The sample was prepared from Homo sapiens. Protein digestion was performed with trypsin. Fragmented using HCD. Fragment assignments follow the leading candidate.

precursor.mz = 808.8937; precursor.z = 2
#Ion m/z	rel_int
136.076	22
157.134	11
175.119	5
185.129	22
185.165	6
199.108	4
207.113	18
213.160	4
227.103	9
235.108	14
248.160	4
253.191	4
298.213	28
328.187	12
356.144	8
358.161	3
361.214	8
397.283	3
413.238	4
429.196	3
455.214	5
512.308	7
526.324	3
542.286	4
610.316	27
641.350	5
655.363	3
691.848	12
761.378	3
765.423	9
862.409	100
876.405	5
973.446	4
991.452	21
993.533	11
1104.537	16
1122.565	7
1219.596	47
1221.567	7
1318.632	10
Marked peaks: 175.119 y1, 862.409 y8, 991.452 y9, 1104.537 y10, 1318.632 y12, 973.446 y9-H2O, 328.187 int. LVD, 358.161 int. DLE, 455.214 int. DLEP
Likeliest peptide: (+43.01)-AALVDLEPGTMDSVR
Match probability: 90%
Mass error: -9.1 ppm
Precursor neutral mass: 1615.773 Da
Order not shown by the fragments: A1-L3, V4-D5, P8-V14